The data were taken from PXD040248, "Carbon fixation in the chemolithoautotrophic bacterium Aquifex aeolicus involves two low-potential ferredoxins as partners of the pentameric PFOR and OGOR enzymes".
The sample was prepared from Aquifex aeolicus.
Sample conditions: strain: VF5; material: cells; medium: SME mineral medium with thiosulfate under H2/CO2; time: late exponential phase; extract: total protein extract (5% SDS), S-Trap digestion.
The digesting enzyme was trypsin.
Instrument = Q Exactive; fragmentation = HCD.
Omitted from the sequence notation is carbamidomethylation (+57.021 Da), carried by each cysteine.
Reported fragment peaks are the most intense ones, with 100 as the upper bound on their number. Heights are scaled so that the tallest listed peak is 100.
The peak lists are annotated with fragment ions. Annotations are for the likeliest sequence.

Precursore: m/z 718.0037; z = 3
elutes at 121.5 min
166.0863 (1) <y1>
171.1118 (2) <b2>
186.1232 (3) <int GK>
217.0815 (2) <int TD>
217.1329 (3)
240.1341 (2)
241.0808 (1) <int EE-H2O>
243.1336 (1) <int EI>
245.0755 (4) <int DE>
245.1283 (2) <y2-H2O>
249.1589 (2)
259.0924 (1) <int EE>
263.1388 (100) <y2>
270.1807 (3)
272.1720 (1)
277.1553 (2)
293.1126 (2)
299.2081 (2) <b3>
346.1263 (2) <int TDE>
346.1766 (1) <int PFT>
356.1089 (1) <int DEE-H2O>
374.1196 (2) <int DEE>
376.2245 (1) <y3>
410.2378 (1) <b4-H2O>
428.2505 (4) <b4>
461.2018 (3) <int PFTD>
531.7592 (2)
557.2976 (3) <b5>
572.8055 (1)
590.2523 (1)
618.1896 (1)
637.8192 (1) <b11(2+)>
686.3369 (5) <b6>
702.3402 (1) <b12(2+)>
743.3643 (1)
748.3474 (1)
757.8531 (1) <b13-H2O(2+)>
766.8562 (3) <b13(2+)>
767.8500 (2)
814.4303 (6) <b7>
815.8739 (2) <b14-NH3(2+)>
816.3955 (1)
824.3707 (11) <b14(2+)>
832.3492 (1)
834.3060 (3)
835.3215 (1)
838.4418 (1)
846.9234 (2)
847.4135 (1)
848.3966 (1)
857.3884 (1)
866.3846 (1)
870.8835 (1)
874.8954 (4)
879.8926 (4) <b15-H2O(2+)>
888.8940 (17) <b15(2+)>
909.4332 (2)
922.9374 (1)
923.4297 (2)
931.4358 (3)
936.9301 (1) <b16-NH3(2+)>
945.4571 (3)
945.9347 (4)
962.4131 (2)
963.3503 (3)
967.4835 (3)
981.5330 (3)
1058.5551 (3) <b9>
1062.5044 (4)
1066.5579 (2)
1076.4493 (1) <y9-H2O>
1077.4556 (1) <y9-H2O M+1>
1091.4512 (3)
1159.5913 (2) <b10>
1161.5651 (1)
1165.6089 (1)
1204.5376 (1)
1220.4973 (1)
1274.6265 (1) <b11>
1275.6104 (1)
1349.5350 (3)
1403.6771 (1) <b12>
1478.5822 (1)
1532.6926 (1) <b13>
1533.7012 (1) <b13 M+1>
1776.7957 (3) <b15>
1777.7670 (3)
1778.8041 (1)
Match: LGKEEEKPFTDEEDEIPF - 99%
Molecular formula: C96H142N20O36 | Monoisotopic mass: 2150.9896 Da | Error: -0.1 ppm | Explained intensity: 69% | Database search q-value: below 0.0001 | Protein: Single-stranded DNA-binding protein (ssb, O66475) | Species: Aquifex aeolicus | Precursor neutral mass: 2150.989 Da | Order not fixed by the main ion series: L1-G2, P8-F9